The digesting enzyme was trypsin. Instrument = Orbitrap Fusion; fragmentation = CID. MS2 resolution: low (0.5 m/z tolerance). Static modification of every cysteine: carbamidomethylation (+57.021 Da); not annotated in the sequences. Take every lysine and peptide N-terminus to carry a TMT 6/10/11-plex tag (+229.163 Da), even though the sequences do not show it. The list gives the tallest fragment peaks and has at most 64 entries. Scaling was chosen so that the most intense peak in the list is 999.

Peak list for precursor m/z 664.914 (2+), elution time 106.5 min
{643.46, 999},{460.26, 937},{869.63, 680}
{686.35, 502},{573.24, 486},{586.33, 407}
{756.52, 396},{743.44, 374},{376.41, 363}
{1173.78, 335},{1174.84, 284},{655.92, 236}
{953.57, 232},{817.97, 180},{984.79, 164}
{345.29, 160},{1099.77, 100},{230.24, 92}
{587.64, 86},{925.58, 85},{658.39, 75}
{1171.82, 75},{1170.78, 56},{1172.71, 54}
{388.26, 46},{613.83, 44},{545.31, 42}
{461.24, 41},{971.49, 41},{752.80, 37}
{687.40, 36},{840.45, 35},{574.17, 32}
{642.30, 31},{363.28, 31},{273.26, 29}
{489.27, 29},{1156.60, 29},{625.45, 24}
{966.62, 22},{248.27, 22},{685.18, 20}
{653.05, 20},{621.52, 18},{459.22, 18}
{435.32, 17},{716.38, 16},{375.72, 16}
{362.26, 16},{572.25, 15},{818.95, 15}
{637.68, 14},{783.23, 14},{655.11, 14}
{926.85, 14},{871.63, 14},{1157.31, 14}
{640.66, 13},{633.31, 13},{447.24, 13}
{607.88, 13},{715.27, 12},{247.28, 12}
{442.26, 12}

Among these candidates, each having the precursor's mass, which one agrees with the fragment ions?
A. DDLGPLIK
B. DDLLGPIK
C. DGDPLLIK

Answer: B
Matching the b and y ions to the spectrum gives 11 for A, 15 for B and 8 for C.

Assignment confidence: almost certain, 99%
Peak identities: 376.41 (y1) | 489.27 (y2) | 586.33 (y3) | 643.46 (y4) | 756.52 (y5) | 869.63 (y6) | 984.79 (y7) | 345.29 (b1) | 460.26 (b2) | 573.24 (b3) | 686.35 (b4) | 743.44 (b5) | 840.45 (b6) | 953.57 (b7) | 625.45 (y4-H2O) | 966.62 (y7-H2O) | 442.26 (b2-H2O) | 545.31 (a3) | 658.39 (a4) | 925.58 (a7) | 655.92 (parent-H2O 2+) | 461.24 (b2 isotope) | 574.17 (b3 isotope) | 687.40 (b4 isotope)